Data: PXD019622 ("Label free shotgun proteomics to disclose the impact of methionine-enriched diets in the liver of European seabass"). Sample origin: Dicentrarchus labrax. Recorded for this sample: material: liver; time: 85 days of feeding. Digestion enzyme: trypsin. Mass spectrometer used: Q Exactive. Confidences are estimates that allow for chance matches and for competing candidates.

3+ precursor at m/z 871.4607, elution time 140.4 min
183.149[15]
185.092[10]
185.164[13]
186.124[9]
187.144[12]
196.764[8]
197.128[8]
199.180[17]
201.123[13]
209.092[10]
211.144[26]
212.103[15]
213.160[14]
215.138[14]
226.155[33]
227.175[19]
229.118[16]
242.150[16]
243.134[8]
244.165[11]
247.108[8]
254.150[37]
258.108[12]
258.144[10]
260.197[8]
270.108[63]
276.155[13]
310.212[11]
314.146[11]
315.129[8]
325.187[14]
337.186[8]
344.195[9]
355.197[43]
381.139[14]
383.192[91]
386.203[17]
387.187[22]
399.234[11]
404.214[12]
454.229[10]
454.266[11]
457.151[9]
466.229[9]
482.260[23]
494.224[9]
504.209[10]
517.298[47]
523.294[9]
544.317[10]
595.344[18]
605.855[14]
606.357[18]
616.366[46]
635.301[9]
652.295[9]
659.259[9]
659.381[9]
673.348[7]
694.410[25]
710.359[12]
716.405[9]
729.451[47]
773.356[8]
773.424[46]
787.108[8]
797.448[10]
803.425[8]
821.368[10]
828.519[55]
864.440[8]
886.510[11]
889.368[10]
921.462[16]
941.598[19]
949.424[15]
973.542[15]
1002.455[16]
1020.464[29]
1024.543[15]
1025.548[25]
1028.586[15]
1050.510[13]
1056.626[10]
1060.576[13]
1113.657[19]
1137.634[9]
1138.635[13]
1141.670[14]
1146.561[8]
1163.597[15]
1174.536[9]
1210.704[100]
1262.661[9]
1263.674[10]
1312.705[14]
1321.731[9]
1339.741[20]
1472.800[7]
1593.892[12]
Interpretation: ITFSGEADQAPGVEPGDIVLVLQEK
Assignment confidence: 90%
Modifications: none; Molecular formula: C116H186N28O40; Precursor error: +8.5 ppm; Source protein: DnaJ homolog subfamily A member 2 (dnaja2b, A0A8C4IER4); Location: 232-256; Order not shown by the fragments: I1-T2, F3-E6, A7-D8, P11-G12, E24-K25
Peak annotations: y2+ +EK 276.16; y3+ +Q 404.21; y4+ +L 517.30; y5+ +V 616.37; y6+ +L 729.45; y7+ +V 828.52; y8+ +I 941.60; y9+ +D 1056.63; y10+ +G 1113.66; y11+ +P 1210.70; y11++ 605.86; y12+ +E 1339.74; b2+ +IT 215.14; b6+ 635.30; b8+ +AD 821.37; b9+ +Q 949.42; b10+ +A 1020.46; b12+ +PG 1174.54; y2-H2O+ 258.14; y3-H2O+ 386.20; y3-NH3+ 387.19; y12-H2O+ 1321.73; b2-H2O+ 197.13; b3-H2O+ 344.20; b10-H2O+ 1002.46; a2+ 187.14; internal PGV 254.15; internal GEA 258.11; internal PGD 270.11; internal ADQ 315.13; internal APGV 325.19; internal PGVE 383.19; internal PGDIV 482.26; internal PGDIVL 595.34; y11++ isotope 606.36